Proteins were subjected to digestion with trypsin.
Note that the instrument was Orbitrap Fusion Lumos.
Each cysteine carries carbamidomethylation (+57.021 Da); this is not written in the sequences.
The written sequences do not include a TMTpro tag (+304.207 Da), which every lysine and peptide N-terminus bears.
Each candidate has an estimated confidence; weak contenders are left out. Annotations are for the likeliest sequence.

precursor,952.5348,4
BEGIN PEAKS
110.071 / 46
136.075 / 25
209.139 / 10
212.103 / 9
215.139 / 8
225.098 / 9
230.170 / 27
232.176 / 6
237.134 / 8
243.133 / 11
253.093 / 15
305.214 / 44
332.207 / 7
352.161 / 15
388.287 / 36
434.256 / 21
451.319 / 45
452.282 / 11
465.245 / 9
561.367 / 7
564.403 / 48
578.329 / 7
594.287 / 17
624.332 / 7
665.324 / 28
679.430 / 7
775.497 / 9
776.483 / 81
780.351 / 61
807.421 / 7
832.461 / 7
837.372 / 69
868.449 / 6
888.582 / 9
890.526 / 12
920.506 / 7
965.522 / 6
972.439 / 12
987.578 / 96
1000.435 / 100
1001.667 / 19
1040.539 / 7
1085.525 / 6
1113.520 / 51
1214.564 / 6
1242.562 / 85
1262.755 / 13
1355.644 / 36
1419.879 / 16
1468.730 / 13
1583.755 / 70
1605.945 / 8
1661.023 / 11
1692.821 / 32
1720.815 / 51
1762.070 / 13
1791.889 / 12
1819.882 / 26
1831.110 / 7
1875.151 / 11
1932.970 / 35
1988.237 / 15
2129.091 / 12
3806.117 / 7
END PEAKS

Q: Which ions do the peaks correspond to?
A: b6 1000.435; y6 987.578; b8 1242.562; y4 776.483; b11 1583.755; b5 837.372; b4 780.351; b12 1720.815; b7 1113.520; y2 564.403; immonium H 110.071; y1 451.319; tag ion 305.214; b9 1355.644; b14 1932.970; a12 1692.821; b3 665.324; b13 1819.882; immonium Y 136.075; b1 434.256; b2 594.287; y7 1419.879; y12 1988.237; internal-DHV 352.161; internal-DH 253.093; y10 1762.070; b10 1468.730; a6 972.439; a13 1791.889; b16-H2O 2129.091; y5 890.526; internal-LE 243.133; y9 1661.023; y11 1875.151; internal-HV-CO 209.139; internal-DH-CO 225.098; internal-PN 212.103; internal-TLQK 775.497; internal-LDHV 465.245; internal-LT 215.139; internal-HV 237.134; internal-QK 561.367; y3 679.430; a7 1085.525; a8 1214.564

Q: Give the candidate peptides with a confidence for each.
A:
* ECAN(deam)GYLELLDHVLLTLQKPNPDLK - 0.99

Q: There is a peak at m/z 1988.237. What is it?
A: At m/z 1988.237 the ion is y12, which denotes the last 12 residues (LLTLQKPNPDLK), charge 1+.

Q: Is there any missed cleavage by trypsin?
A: The peptide contains none.

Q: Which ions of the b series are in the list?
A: b1, b2, b3, b4, b5, b6, b7, b8, b9, b10, b11, b12, b13 and b14.

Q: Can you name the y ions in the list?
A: y1, y2, y3, y4, y5, y6, y7, y9, y10, y11 and y12.